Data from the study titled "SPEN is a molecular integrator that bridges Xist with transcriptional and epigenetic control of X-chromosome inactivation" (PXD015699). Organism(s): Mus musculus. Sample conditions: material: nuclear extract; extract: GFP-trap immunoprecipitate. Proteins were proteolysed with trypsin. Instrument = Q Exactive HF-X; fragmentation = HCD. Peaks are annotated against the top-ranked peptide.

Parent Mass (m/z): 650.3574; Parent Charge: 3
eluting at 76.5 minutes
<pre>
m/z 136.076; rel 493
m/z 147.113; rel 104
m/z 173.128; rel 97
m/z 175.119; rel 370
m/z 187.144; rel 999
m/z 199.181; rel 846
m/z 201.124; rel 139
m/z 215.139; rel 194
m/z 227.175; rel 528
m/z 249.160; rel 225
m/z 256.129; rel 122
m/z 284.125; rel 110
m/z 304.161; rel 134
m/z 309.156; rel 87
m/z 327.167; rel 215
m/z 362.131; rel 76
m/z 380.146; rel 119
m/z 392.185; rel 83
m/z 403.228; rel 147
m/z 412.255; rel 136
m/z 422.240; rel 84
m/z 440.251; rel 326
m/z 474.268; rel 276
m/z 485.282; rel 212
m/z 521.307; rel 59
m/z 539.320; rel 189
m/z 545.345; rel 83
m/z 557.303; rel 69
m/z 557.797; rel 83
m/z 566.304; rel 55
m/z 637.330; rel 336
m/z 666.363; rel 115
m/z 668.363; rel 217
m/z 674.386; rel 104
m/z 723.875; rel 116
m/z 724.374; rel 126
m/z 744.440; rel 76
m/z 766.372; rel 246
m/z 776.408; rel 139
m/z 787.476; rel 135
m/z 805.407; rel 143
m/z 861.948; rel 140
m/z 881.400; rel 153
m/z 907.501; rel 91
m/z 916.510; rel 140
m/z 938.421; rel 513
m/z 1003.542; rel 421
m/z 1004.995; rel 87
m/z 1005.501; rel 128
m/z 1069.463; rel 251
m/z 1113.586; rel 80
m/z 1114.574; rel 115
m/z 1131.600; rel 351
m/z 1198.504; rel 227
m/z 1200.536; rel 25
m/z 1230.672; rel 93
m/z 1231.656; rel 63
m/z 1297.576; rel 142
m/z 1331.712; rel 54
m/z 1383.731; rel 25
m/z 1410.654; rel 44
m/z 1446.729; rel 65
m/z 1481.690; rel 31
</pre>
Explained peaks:
175.119,y(1)
545.345,y(4)
674.386,y(5)
787.476,y(6)
916.510,y(7)
1003.542,y(8)
1131.600,y(9)
566.304,y(9)²⁺
1230.672,y(10)
1331.712,y(11)
666.363,y(11)²⁺
1446.729,y(12)
723.875,y(12)²⁺
805.407,y(13)²⁺
861.948,y(14)²⁺
227.175,b(2)
1113.586,y(9)-H2O
1114.574,y(9)-NH3
557.303,y(9)-H2O²⁺
557.797,y(9)-NH3²⁺
199.181,a(2)
380.146,internal YDT
392.185,internal LYD
136.076,immonium Y
724.374,y(12)²⁺ 13C
Rank 1: LLLYDTVQSELEEKIR 0.99
Monoisotopic mass: 1948.0517 Da | Mass error: -0.7 ppm | Matched intensity: 42% | Stretches of unproven order: E13-I15
Apparently also in the isolation window: TIPGTALVEMGDEYAVER (3+, m/z 650.99): b(2) 215.139, y(2) 304.161, y(3) 403.228, y(4) 474.268, y(5) 637.330, y(6) 766.372, y(7) 881.400, y(8) 938.421, y(9) 1069.463, y(10) 1198.504, y(11) 1297.576, y(12) 1410.654, y(13) 1481.690